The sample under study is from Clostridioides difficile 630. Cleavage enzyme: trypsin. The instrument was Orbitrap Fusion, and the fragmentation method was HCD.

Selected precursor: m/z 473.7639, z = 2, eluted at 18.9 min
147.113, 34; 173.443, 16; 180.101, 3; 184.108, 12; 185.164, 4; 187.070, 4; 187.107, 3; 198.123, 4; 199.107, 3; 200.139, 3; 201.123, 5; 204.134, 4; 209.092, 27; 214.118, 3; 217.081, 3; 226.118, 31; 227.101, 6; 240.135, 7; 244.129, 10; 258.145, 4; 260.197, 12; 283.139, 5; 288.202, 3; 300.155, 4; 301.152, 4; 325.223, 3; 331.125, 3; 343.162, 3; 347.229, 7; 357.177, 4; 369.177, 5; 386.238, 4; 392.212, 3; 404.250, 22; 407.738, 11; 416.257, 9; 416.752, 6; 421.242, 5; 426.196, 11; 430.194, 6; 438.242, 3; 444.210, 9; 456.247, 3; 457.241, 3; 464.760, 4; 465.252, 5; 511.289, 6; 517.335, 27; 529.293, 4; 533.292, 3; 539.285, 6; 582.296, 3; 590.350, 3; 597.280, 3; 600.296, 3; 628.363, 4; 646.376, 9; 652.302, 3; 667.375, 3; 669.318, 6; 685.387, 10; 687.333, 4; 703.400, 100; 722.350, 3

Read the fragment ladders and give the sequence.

Precursor at m/z 473.7639 and 2+, hence neutral mass 945.513 Da.

Series: y; read from: C-terminus; start: water plus a proton (19.018):
y1 147.113: +128.095 = K
y2 260.197: +113.084 = L/I
y3 347.229: +87.032 = S
y4 404.250: +57.021 = G
y5 517.335: +113.085 = L/I
y6 646.376: +129.041 = E
y7 703.400: +57.024 = G
From the final y ion to the whole peptide (MH+): 243.12 = a mass that would fit D + K, or G + W, or R + S

b series, N-terminal end first, starting from the mass of a proton (1.007):
b2 244.129: +243.122 = a mass that would fit D + K, or R + S
b3 301.152: +57.023 = G
b4 430.194: +129.042 = E
b6 600.296: +170.102 = a mass that would fit A + V, or G + L/I
b7 687.333: +87.037 = S
From the final b ion to the full peptide (MH+, water subtracted): 241.18 = a mass that would fit K + L/I

What the steps support is <gap 243.122>GELGSLK; they leave the rest open. I and L are not distinguished.

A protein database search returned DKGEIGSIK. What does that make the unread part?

243.122 = DK (calculated 243.122)
Its calculated mass is 945.513 Da, and the precursor gives 945.513.

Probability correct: 0.99
Fragment ions: 703.400 y7 | 147.113 y1 | 226.118 b2-H2O | 517.335 y5 | 404.250 y4 | 260.197 y2 | 407.738 y8-NH3++ | 244.129 b2 | 685.387 y7-H2O | 416.257 y8++ | 646.376 y6 | 240.135 int IGS-H2O | 347.229 y3 | 227.101 b2-NH3 | 430.194 b4 | 669.318 b7-H2O | 201.123 int SI | 283.139 b3-H2O | 465.252 parent-NH3++ | 687.333 b7 | 301.152 b3 | 258.145 int IGS | 300.155 int GEI | 187.070 int GE | 386.238 y4-H2O | 464.760 parent-H2O++ | 628.363 y6-H2O | 357.177 int GEIG | 600.296 b6 | 582.296 b6-H2O